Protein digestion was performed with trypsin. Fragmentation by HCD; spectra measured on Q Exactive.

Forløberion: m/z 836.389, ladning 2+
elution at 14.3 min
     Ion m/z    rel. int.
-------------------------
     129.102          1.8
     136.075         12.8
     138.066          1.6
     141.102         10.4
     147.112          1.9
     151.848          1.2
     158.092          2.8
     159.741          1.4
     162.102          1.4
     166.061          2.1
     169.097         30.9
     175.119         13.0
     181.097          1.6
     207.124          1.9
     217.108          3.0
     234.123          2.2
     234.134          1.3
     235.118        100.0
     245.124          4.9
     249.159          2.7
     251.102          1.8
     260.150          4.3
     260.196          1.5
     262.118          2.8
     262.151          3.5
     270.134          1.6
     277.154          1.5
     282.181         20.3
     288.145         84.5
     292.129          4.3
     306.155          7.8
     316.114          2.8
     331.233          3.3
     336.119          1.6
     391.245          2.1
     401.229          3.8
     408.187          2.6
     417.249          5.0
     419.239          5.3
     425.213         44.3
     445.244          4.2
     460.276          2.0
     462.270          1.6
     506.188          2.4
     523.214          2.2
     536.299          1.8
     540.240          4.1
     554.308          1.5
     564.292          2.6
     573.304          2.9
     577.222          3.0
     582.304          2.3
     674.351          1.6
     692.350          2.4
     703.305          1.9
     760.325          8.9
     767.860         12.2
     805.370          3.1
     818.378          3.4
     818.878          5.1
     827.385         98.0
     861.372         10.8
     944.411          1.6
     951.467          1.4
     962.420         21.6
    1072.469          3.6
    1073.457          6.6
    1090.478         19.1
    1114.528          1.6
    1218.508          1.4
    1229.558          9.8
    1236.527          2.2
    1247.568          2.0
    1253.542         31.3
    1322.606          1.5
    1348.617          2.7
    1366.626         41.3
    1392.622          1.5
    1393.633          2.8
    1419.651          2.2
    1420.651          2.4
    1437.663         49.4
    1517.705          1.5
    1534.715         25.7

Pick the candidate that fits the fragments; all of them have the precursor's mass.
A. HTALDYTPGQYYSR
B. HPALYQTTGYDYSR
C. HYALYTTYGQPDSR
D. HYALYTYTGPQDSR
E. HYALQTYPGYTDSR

Answer: B, HPALYQTTGYDYSR.

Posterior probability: 99%
Annotated peaks:
| m/z | ion |
|---|---|
| 175.119 | y1 |
| 262.151 | y2 |
| 425.213 | y3 |
| 540.240 | y4 |
| 703.305 | y5 |
| 760.325 | y6 |
| 861.372 | y7 |
| 962.420 | y8 |
| 1090.478 | y9 |
| 1253.542 | y10 |
| 1366.626 | y11 |
| 1437.663 | y12 |
| 1534.715 | y13 |
| 767.860 | y13^2 |
| 235.118 | b2 |
| 306.155 | b3 |
| 419.239 | b4 |
| 582.304 | b5 |
| 1247.568 | b11 |
| 158.092 | y1-NH3 |
| 245.124 | y2-NH3 |
| 408.187 | y3-NH3 |
| 523.214 | y4-NH3 |
| 944.411 | y8-H2O |
| 1072.469 | y9-H2O |
| 1073.457 | y9-NH3 |
| 1348.617 | y11-H2O |
| 1419.651 | y12-H2O |
| 217.108 | b2-H2O |
| 288.145 | b3-H2O |
| 401.229 | b4-H2O |
| 564.292 | b5-H2O |
| 692.350 | b6-H2O |
| 951.467 | b9-H2O |
| 1114.528 | b10-H2O |
| 1229.558 | b11-H2O |
| 1392.622 | b12-H2O |
| 207.124 | a2 |
| 391.245 | a4 |
| 554.308 | a5 |
| 827.385 | precursor-H2O^2 |
| 141.102 | internal PA-CO |
| 169.097 | internal PA |
| 249.159 | internal LY-CO |
| 251.102 | internal YS |
| 277.154 | internal LY |
| 282.181 | internal PAL |
| 292.129 | internal YQ |
| 336.119 | internal GYD |
| 445.244 | internal PALY |
| 573.304 | internal PALYQ |
| 674.351 | internal PALYQT |
| 136.075 | imm. Y |
| 1420.651 | y12-H2O isotope |